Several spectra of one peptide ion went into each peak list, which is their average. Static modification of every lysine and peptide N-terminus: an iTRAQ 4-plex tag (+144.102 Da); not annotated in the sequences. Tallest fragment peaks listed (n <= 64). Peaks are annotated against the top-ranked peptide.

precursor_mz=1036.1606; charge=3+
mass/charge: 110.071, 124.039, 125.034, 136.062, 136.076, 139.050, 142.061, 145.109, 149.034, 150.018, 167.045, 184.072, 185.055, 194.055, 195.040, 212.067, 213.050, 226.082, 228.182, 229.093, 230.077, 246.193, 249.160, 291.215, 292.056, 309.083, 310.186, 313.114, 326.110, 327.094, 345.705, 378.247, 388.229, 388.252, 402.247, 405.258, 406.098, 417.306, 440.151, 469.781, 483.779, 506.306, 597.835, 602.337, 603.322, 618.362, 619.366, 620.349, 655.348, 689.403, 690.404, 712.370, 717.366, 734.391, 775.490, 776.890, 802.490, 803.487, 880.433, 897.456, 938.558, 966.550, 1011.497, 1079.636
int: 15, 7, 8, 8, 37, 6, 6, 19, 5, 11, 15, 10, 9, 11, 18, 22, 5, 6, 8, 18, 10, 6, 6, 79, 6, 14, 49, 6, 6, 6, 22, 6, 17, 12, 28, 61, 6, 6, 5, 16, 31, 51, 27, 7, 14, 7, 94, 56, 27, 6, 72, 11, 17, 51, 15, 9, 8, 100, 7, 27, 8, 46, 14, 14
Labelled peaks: imm. Y 136.076 | cleaved tag 145.109 | NN internal 229.093 | DN internal 230.077 | y1 291.215 | b3^2 310.186 | b4^2 345.705 | y2-NH3 388.229 | b5^2 402.247 | y2 405.258 | b1 417.306 | b6^2 483.779 | y3 506.306 | b8^2 597.835 | b3-NH3 602.337 | y4-NH3 603.322 | b3 619.366 | y4 620.349 | b9^2 655.348 | b4 690.404 | b10^2 712.370 | y5-NH3 717.366 | y5 734.391 | a5 775.490 | b11^2 776.890 | b5 803.487 | y6-NH3 880.433 | y6 897.456 | a6 938.558 | b6 966.550 | y7 1011.497 | b7 1079.636
Sequences that fit:
#1 KSDAIYIDDNESNNNNNYNNTNK 0.99
Mods: only the fixed ones | Monoisotopic mass: 3105.4601 Da

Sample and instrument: The sample originates from Plasmodium falciparum. Fragment ions were generated by HCD.